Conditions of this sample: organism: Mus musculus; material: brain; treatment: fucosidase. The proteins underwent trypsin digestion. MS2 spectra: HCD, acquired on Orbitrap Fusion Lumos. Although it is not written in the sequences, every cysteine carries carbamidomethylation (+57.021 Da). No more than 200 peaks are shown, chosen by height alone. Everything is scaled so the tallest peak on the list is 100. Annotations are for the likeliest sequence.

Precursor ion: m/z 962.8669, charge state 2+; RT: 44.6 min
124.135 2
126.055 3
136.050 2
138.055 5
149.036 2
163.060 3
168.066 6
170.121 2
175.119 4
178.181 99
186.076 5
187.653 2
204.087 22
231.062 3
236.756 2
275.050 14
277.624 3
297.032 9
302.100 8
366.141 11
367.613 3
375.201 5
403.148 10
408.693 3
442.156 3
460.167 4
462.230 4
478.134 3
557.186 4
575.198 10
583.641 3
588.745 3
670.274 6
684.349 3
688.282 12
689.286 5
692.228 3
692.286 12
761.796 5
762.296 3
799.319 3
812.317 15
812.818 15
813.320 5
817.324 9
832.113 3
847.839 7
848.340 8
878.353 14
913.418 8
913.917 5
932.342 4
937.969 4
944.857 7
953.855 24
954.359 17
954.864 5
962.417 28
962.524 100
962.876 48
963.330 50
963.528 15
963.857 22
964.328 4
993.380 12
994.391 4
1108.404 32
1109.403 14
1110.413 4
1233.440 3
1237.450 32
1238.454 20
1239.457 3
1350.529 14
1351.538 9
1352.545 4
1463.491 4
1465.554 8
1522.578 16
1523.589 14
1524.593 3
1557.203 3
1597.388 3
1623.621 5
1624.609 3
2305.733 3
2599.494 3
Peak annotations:
- 175.119: y1
- 375.201: y3
- 462.230: y4
- 692.286: y6
- 878.353: y8
- 993.380: y9
- 1108.404: y10
- 1237.450: y11
- 1350.529: y12
- 1465.554: y13
- 1522.578: y14
- 761.796: y14²⁺
- 1623.621: y15
- 812.317: y15²⁺
- 847.839: y16²⁺
- 231.062: b2
- 302.100: b3
- 403.148: b4
- 460.167: b5
- 575.198: b6
- 688.282: b7
- 817.324: b8
- 932.342: b9
- 1233.440: b12
- 1463.491: b14
- 442.156: b5-H2O
- 557.186: b6-H2O
- 670.274: b7-H2O
- 799.319: b8-H2O
- 953.855: parent-H2O²⁺
- 689.286: b7 isotope
- 762.296: y14²⁺ isotope
- 812.818: y15²⁺ isotope
- 813.320: y15²⁺ 2nd isotope
- 848.340: y16²⁺ isotope
- 954.359: parent-H2O²⁺ isotope
- 954.864: parent-H2O²⁺ 2nd isotope
- 994.391: y9 isotope
- 1109.403: y10 isotope
- 1110.413: y10 2nd isotope
- 1238.454: y11 isotope
- 1239.457: y11 2nd isotope
- 1351.538: y12 isotope
- 1352.545: y12 2nd isotope
- 1523.589: y14 isotope
- 1524.593: y14 2nd isotope
Suggested sequence: DDATGDLEDDGEDDSAER (99%)
Modified residues: none | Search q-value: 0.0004 | From protein: Spliceosome-associated protein CWC27 homolog (Cwc27, Q3TKY6) | Location: 253-270 | Measured neutral mass: 1923.719 Da | Stretches of unproven order: G11-E12, A16-E17